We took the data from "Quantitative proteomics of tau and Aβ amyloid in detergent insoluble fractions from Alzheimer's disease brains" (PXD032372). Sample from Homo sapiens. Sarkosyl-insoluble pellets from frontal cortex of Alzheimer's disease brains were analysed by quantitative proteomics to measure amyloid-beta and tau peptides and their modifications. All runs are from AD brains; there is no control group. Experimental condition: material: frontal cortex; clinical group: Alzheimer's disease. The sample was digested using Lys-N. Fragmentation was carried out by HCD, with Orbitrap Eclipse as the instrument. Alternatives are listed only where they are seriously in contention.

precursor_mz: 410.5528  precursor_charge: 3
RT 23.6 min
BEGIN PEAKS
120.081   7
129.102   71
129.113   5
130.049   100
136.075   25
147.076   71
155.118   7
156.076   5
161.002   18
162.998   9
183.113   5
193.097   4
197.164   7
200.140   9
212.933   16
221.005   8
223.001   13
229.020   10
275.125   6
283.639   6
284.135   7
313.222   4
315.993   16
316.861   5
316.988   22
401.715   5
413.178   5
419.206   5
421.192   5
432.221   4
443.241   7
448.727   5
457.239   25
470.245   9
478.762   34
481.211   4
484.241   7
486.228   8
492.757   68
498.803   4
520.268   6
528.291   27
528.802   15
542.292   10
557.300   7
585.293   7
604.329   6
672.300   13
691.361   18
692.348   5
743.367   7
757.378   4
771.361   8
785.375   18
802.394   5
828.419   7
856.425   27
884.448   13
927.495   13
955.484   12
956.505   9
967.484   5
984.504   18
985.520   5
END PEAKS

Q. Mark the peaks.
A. 147.076 y1 +Q, 200.140 b2 +KA, 313.222 b3 +L, 457.239 b8++, 984.504 b9 +A, 492.757 b9++, 542.292 b10++ +V, 130.049 y1-NH3, 585.293 y5-NH3, 183.113 b2-NH3, 448.727 b8-NH3++, 967.484 b9-NH3, 484.241 b9-NH3++, 486.228 int EREA, 129.113 immonium R

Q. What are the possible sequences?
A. KALADEREAVQ
Certainty: 0.99
Lower-ranked matches: none

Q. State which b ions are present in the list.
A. b2, b3, b8, b9 and b10.

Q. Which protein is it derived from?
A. Spectrin beta chain, non-erythrocytic 1 (SPTBN1, Q01082), residues 46 to 56; it is shared, with other genes numbering 2.

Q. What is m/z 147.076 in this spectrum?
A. The signal at m/z 147.076 is annotated y1: the last residue (Q), charge 1+.

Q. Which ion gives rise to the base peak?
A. The ion y1-NH3 accounts for m/z 130.049: the last residue (Q), charge 1+ after loss of ammonia.